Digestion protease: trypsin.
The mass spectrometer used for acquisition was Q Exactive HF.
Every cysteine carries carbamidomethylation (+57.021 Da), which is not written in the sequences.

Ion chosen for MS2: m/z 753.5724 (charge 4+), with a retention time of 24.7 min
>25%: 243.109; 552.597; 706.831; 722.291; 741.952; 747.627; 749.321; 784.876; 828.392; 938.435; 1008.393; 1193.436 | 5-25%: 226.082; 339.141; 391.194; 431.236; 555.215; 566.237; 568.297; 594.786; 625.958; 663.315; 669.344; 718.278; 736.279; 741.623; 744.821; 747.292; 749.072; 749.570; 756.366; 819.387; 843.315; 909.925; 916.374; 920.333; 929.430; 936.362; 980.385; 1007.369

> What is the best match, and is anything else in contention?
{"GSGHSEYSDSEGYSGVSHTHSGHTHGQAR": 0.99}

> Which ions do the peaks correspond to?
339.14 is b4 | 431.24 is y4 | 552.60 is y16³⁺ | 555.22 is b6 | 568.30 is y5 | 594.79 is y11²⁺ | 625.96 is y18³⁺ | 663.32 is y12²⁺ | 669.34 is y6 | 706.83 is y13²⁺ | 718.28 is b7 | 749.07 is precursor-H2O⁴⁺ | 749.32 is precursor-NH3⁴⁺ | 749.57 is precursor-NH3⁴⁺ isotope | 756.37 is y14²⁺ | 784.88 is y15²⁺ | 819.39 is y16-H2O²⁺ | 828.39 is y16²⁺ | 909.93 is y17²⁺ | 920.33 is b9 | 929.43 is y18-H2O²⁺ | 938.44 is y18²⁺ | 1007.37 is b10 | 1193.44 is b12

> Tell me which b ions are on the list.
b4, b6, b7, b9, b10 and b12.

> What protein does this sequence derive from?
Filaggrin-2 (FLG2, Q5D862), residues 1725 to 1753.